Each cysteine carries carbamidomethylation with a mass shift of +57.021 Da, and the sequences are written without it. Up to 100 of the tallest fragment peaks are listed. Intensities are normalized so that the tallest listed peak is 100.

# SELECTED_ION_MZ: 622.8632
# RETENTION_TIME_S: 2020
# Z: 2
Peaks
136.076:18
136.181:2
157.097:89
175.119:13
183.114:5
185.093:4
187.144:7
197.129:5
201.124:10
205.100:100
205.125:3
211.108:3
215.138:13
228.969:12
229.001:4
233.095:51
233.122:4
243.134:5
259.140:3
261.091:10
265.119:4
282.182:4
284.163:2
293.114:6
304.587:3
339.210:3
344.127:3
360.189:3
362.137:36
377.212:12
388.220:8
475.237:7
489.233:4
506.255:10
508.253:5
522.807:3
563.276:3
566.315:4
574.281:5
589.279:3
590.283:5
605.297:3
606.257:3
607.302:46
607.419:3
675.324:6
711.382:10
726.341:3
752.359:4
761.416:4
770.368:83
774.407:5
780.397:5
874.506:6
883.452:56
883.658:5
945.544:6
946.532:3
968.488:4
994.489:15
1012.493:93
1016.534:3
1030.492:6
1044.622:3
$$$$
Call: ISVALDKETLR, 0.90
Calculated mass: 1243.7136 Da; Mass error: -1.4 ppm; Share of listed intensity explained: 7%; Bond coverage: 6 of 10; Order not fixed by the main ion series: D6-L10
Fragment ions: 175.119 [y1], 201.124 [b2], 945.544 [y8], 874.506 [y7], 183.114 [b2-H2O], 761.416 [y6], 566.315 [y10++], 282.182 [b3-H2O], 1044.622 [y9], 522.807 [y9++]
Probable co-eluting peptide: TMELYTETTR, 2+, precursor 622.79. Ions: 233.095 [b2], 362.137 [b3], 506.255 [y4], 607.302 [y5], 770.368 [y6], 883.452 [y7], 1012.493 [y8]

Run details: The sample: organism: Metallosphaera javensis; material: whole cells; treatment: none (host monoculture). The proteins underwent trypsin digestion. Recorded with HCD fragmentation (instrument: Orbitrap Exploris 480).